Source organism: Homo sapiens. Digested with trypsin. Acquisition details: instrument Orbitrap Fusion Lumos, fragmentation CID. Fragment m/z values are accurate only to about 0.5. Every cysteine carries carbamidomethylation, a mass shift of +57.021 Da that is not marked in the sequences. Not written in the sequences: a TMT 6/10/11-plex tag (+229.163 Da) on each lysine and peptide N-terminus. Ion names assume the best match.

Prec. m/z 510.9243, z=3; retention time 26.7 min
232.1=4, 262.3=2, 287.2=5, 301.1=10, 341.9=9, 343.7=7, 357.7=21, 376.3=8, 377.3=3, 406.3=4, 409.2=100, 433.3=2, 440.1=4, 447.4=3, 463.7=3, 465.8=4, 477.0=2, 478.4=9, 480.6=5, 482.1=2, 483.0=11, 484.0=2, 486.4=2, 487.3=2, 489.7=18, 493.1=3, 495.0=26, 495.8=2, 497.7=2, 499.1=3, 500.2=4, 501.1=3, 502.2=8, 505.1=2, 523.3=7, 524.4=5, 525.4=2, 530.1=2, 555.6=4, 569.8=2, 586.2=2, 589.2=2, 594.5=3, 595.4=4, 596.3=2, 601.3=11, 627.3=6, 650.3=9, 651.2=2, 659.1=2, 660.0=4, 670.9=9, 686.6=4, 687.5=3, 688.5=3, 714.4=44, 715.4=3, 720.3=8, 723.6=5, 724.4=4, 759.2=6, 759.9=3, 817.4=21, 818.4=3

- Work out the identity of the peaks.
  232.1 [y2]; 301.1 [b3^2]; 357.7 [b4^2]; 406.3 [b5^2]; 409.2 [y7^2]; 465.8 [y8^2]; 601.3 [b3]; 650.3 [b9^2]; 714.4 [b4]; 715.4 [b4 isotope]; 720.3 [y6]; 817.4 [y7]; 818.4 [y7 isotope]

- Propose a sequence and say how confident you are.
  M[Oxidation]SHLPPDFEGR, very likely

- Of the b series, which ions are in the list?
  b3, b4, b5 and b9.

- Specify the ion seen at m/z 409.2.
  At m/z 409.2: y7^2, corresponding to the last 7 residues (PPDFEGR), charge 2+.

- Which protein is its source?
  Vacuolar protein sorting-associated protein 28 homolog (VPS28, Q9UK41), residues 167 to 177.